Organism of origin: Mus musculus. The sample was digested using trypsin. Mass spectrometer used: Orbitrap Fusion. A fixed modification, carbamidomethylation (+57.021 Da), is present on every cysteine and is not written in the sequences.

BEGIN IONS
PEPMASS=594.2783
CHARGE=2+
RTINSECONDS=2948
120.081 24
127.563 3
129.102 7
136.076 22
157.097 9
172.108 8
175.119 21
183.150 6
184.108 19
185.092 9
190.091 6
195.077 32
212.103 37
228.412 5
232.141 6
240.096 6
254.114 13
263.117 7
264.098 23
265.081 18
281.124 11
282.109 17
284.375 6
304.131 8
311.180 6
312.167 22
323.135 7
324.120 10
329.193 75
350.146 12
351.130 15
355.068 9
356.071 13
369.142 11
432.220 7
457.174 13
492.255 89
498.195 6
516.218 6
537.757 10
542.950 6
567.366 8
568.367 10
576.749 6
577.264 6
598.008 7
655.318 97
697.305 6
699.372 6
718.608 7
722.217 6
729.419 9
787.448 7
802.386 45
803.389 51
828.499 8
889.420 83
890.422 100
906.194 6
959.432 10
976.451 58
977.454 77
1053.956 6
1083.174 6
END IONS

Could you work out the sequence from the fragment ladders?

The 2+ precursor ion, m/z 594.2783, has neutral mass 1186.542 Da.

With water plus a proton (19.018) as the starting point, the y ladder from the C-terminus reads:
y1 175.119: +156.101 = R
y2 232.141: +57.022 = G
y3 329.193: +97.052 = P
y4 492.255: +163.062 = Y
y5 655.318: +163.063 = Y
y6 802.386: +147.068 = F
y7 889.420: +87.034 = S
y8 976.451: +87.031 = S
Delta (MH+ - last y): 211.10 = a gap that could be N + P

Reading, N- to C-terminus: {211.10}SSFYYPGR (unresolved stretches are given as masses).

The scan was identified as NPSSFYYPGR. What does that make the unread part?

NP accounts for the 211.10 gap (calc. 211.096).
The peptide's calculated mass is 1186.541 Da.

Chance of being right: 99%
Fragment annotation: [(120.081, "imm(F)"), (136.076, "imm(Y)"), (157.097, "internal PS-28"), (175.119, "y1"), (184.108, "a2"), (185.092, "internal PS"), (195.077, "b2-17"), (212.103, "b2"), (232.141, "y2"), (281.124, "b3-18"), (282.109, "b3-17"), (311.180, "y3-18"), (312.167, "y3-17"), (329.193, "y3"), (369.142, "b4-17"), (492.255, "y4"), (655.318, "y5"), (802.386, "y6"), (889.420, "y7"), (959.432, "y8-17"), (976.451, "y8")]